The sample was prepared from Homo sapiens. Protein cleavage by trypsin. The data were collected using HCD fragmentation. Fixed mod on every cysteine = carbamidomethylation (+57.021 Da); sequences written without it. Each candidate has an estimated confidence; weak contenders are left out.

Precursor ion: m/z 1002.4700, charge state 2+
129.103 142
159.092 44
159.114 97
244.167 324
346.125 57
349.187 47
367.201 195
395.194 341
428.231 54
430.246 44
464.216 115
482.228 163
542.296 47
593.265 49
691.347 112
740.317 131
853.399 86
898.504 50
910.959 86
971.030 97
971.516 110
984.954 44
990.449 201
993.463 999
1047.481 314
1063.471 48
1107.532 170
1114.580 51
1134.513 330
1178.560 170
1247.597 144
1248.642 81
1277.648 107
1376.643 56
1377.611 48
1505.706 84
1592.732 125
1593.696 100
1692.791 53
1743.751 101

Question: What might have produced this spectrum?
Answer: QPSVSEQ[Deamidated]LSGPSDSSSWPK
Match confidence: near certain, 99%

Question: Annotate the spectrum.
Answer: 129.103 is y1-H2O, 159.092 is immonium W, 244.167 is y2, 346.125 is int(SEQ[Deamidated]), 395.194 is b4-NH3, 430.246 is y3, 482.228 is b5-NH3, 691.347 is y6, 740.317 is b7-NH3, 853.399 is b8-NH3, 990.449 is y9, 993.463 is precursor-H2O^2+, 1047.481 is y10, 1134.513 is y11, 1247.597 is y12, 1376.643 is y13, 1592.732 is y15, 1743.751 is b17-NH3

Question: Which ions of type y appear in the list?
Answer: y2, y3, y6, y9, y10, y11, y12, y13 and y15.

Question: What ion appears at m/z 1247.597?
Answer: The ion at m/z 1247.597 is y12, corresponding to the last 12 residues (LSGPSDSSSWPK), charge 1+.